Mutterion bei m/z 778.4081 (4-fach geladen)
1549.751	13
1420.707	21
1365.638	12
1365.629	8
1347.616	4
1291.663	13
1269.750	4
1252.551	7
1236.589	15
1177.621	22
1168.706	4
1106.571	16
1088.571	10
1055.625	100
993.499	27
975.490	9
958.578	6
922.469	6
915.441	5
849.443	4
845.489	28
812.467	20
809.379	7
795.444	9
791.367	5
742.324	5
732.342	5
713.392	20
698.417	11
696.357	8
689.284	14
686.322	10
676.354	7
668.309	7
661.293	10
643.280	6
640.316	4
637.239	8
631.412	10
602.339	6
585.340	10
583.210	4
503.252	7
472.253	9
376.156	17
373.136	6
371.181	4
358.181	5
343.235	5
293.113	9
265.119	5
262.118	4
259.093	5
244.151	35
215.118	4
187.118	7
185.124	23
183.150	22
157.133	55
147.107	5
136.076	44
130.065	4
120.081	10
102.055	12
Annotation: {"Imm-E": 102.055, "Imm-F": 120.081, "Imm-Y": 136.076, "a2": 157.133, "EE internal": 259.093, "FN internal": 262.118, "EY-CO internal": 265.119, "EY internal": 293.113, "y3": 343.235, "NEE internal": 373.136, "PIFN internal": 472.253, "PIFNL internal": 585.340, "y6": 698.417, "y7": 845.489, "b8": 849.443, "y8": 958.578, "b10-H2O": 975.490, "b10": 993.499, "y9": 1055.625, "b11-H2O": 1088.571, "b11": 1106.571, "y10": 1168.706, "b12": 1177.621, "y11": 1269.750, "b13": 1291.663, "b14": 1420.707, "b15": 1549.751}
Shortlist:
1. AILDAIHDGSLANEEYETLPIFNLQVPK, near certain
PTMs: none | Formula: C141H220N34O45 | Matched intensity: 56% | Observed mass: 3109.603 Da | Stretches of unproven order: A1-D8, G9-S10, Y16-E17, N23-Q25, V26-K28

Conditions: Protein cleavage by trypsin.